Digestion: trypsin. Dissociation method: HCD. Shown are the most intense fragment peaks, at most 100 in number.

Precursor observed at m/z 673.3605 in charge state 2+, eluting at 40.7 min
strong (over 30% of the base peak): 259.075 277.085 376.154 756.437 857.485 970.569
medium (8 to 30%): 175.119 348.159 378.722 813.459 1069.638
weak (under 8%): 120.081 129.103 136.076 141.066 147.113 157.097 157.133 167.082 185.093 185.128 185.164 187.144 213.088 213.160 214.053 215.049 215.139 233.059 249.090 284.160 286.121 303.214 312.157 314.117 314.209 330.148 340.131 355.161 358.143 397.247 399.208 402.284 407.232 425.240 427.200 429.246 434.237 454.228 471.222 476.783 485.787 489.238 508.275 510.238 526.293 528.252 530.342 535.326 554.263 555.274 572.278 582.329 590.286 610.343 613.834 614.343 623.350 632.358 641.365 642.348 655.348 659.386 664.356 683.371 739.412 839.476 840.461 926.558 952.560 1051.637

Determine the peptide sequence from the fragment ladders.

In neutral form, the 2+ precursor at m/z 673.3605 has a mass of 1344.706 Da.

With water plus a proton (19.018) as the starting point, the y ladder from the C-terminus reads:
y1 175.119: +156.101 = R
y2 303.214: +128.095 = K
y3 402.284: +99.070 = V
y4 530.342: +128.058 = Q
y5 659.386: +129.044 = E
y6 756.437: +97.051 = P
y7 857.485: +101.048 = T
y8 970.569: +113.084 = L/I
y9 1069.638: +99.069 = V
From the last y ion up to MH+: 276.08 = a mass that would fit E + M(+15.99)

The b-ion series, read from the N-terminus, with a start of 1.007 (one proton):
b2 277.085: +276.078 = a mass that would fit E + M(+15.99)
b3 376.154: +99.069 = V
b4 489.238: +113.084 = L/I
b5 590.286: +101.048 = T

From these steps alone: {276.078}VLTPEQVKR. Leu and Ile weigh the same, so both are written L.

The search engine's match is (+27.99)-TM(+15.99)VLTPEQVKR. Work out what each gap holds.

276.078: (+27.99)-TM(+15.99), 276.078 by calculation
Its calculated mass is 1344.707 Da, and the precursor gives 1344.706.

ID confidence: 85%
Identified fragments:
175.119,y1
185.164,int VL-28
187.144,int LT-28
213.088,b2-64
213.160,int VL
215.139,int LT
249.090,a2
259.075,b2-18
277.085,b2
303.214,y2
312.157,b3-64
314.209,int VLT
348.159,a3
355.161,int PEQ
358.143,b3-18
376.154,b3
378.722,y6^2+
402.284,y3
425.240,b4-64
429.246,y7^2+
454.228,int PEQV
476.783,y8-18^2+
485.787,y8^2+
489.238,b4
530.342,y4
535.326,y9^2+
572.278,b5-18
582.329,int PEQVK
590.286,b5
641.365,prec-64^2+
659.386,y5
664.356,prec-18^2+
739.412,y6-17
756.437,y6
839.476,y7-18
840.461,y7-17
857.485,y7
952.560,y8-18
970.569,y8
1069.638,y9